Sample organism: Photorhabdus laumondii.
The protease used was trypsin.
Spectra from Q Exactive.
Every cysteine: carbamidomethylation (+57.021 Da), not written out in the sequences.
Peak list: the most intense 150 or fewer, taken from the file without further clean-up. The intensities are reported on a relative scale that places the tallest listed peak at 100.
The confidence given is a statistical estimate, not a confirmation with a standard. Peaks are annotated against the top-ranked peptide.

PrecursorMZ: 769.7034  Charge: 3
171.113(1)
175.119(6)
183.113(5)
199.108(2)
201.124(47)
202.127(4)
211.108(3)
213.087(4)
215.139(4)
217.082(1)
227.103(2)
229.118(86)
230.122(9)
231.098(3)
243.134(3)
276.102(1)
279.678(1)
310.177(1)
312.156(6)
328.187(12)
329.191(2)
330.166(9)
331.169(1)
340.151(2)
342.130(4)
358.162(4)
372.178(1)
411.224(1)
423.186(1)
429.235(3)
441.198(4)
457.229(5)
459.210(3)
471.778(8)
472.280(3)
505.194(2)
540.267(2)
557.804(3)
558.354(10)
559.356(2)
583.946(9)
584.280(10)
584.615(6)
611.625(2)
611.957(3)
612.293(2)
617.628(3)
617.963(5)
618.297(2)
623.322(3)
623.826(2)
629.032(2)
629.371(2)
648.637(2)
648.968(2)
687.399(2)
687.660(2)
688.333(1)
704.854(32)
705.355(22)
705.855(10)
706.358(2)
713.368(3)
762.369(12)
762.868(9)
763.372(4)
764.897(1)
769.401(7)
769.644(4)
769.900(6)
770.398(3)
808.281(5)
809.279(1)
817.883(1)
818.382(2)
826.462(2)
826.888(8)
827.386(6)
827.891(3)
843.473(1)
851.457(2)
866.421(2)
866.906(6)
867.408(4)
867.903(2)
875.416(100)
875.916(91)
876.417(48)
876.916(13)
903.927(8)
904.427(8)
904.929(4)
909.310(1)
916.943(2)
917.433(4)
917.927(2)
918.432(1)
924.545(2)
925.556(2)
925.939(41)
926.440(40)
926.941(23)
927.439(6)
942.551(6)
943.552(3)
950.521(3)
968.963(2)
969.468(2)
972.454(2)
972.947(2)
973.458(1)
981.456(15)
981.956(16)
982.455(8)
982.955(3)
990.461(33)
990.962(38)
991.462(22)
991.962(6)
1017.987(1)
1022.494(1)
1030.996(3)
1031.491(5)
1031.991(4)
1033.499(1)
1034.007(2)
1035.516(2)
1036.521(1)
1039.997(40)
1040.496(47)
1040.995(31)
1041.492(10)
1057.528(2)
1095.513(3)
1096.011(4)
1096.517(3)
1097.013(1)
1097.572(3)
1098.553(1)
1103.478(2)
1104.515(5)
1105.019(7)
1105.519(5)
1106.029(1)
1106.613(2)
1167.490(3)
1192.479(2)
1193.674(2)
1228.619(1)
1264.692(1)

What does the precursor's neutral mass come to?
Mass (neutral) 2306.088 Da, computed as (m/z − 1.00728) × 3.

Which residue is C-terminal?
That is arginine (R).

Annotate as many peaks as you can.
- 175.119: y1
- 279.678: y4^2
- 843.473: y7
- 942.551: y8
- 471.778: y8^2
- 557.804: y10^2
- 623.322: y11^2
- 704.854: y12^2
- 762.369: y13^2
- 826.888: y14^2
- 875.416: y15^2
- 925.939: y16^2
- 990.461: y17^2
- 1039.997: y18^2
- 1104.515: y19^2
- 229.118: b2
- 328.187: b3
- 457.229: b4
- 713.368: y6-17
- 924.545: y8-18
- 1097.572: y10-17
- 1228.619: y11-17
- 817.883: y14-18^2
- 818.382: y14-17^2
- 866.906: y15-17^2
- 917.433: y16-17^2
- 981.456: y17-18^2
- 1030.996: y18-18^2
- 1095.513: y19-18^2
- 211.108: b2-18
- 310.177: b3-18
- 540.267: b5-18
- 201.124: a2
- 429.235: a4
- 171.113: internal-IG
- 199.108: internal-TP
- 213.087: internal-ET-18
- 227.103: internal-PE
- 231.098: internal-ET
- 312.156: internal-VET-18
- 330.166: internal-VET
- 340.151: internal-EVE-18
- 342.130: internal-PED
- 358.162: internal-EVE
- 459.210: internal-EVET
- 505.194: internal-PEDY
- 202.127: a2 iso1
- 230.122: b2 iso1
- 329.191: b3 iso1
- 331.169: internal-VET iso1
- 472.280: y8^2 iso1
- 623.826: y11^2 iso1
- 705.355: y12^2 iso1
- 705.855: y12^2 iso2
- 706.358: y12^2 iso3
- 762.868: y13^2 iso1
- 763.372: y13^2 iso2
- 827.386: y14^2 iso1
- 827.891: y14^2 iso2
- 867.408: y15-17^2 iso1
- 867.903: y15-17^2 iso2
- 875.916: y15^2 iso1
- 876.417: y15^2 iso2
- 876.916: y15^2 iso3
- 917.927: y16-17^2 iso1
- 918.432: y16-17^2 iso2
- 925.556: y8-18 iso1
- 926.440: y16^2 iso1
- 926.941: y16^2 iso2
- 927.439: y16^2 iso3
- 943.552: y8 iso1
- 981.956: y17-18^2 iso1
- 982.455: y17-18^2 iso2
- 982.955: y17-18^2 iso3
- 990.962: y17^2 iso1
- 991.462: y17^2 iso2
- 991.962: y17^2 iso3
- 1031.491: y18-18^2 iso1
- 1031.991: y18-18^2 iso2
- 1040.496: y18^2 iso1
- 1040.995: y18^2 iso2
- 1041.492: y18^2 iso3
- 1096.011: y19-18^2 iso1
- 1096.517: y19-18^2 iso2
- 1097.013: y19-18^2 iso3
- 1105.019: y19^2 iso1
- 1105.519: y19^2 iso2
- 1106.029: y19^2 iso3

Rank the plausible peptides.
VEVETPEDYMGDVIGDLNRR
Reliability: high
Probably co-isolated: SGMASGVVIESFLDK, 2+, precursor 770.39. Ions: b3 276.102, y7 851.457, y8 950.521, y10 1106.613, y12 1264.692